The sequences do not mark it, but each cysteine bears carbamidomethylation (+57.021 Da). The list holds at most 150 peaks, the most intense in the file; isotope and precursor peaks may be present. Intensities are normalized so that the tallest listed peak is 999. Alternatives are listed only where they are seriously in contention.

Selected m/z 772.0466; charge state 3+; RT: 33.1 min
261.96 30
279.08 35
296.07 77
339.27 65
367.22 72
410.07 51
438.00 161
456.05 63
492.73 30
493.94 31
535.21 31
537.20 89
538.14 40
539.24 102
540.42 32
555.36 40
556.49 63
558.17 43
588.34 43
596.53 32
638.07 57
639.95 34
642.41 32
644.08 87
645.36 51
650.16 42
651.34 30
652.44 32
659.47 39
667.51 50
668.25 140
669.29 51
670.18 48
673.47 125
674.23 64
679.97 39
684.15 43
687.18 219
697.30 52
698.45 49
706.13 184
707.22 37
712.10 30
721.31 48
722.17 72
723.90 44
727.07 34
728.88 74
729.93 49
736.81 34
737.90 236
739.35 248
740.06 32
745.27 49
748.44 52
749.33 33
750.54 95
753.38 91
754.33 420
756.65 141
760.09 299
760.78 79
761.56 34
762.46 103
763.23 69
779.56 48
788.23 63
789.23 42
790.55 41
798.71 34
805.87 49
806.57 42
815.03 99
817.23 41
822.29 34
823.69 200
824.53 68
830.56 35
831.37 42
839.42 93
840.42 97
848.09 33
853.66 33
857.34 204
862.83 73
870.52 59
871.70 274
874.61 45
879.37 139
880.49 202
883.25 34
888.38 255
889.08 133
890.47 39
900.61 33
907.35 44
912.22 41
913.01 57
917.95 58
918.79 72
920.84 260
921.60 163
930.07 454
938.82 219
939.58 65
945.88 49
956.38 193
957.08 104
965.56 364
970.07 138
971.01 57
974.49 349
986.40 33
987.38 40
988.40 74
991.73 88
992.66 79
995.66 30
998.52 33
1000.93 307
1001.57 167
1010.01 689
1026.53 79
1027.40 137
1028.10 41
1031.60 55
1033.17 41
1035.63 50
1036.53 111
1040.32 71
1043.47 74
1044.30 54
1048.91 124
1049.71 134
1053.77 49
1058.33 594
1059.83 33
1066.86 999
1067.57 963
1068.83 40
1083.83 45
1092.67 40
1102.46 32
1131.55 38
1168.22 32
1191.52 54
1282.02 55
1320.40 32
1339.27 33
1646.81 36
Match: EINVVFNNTVDKTTAETAANY
Posterior probability: 99%
Modified residues: none; Molecular formula: C100H156N26O37; Calculated mass: 2313.1125 Da; Precursor mass error: +2.4 ppm; Intensity explained: 44%; Bonds covered: 12 of 20; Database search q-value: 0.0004; Species: Acetobacterium wieringae; Termini: one end was not made by the enzyme
Assigned peaks: 296.07 -> y2, 438.00 -> y4, 456.05 -> b4, 537.20 -> b5-H2O, 539.24 -> y5, 540.42 -> y5 iso1, 668.25 -> y6, 669.29 -> y6 iso1, 687.18 -> b12(2+), 737.90 -> b13(2+), 739.35 -> y7, 815.03 -> b15-H2O(2+), 823.69 -> b15(2+), 840.42 -> y8, 879.37 -> b16-H2O(2+), 880.49 -> y16(2+), 888.38 -> b16(2+), 920.84 -> y17-H2O(2+), 930.07 -> y17(2+), 938.82 -> b17(2+), 965.56 -> b18-H2O(2+), 974.49 -> b18(2+), 1000.93 -> b19-H2O(2+), 1010.01 -> b19(2+), 1027.40 -> y19-H2O(2+), 1036.53 -> y19(2+), 1058.33 -> b20-H2O(2+) or b20-NH3(2+), 1066.86 -> b20(2+), 1646.81 -> b15

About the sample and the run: The study covers Acetobacterium wieringae and Anaerotignum neopropionicum DSM 3847. The peptides result from digestion with trypsin. Mass spectrometer LTQ Orbitrap, fragmentation CID. Fragment m/z values are accurate only to about 0.5.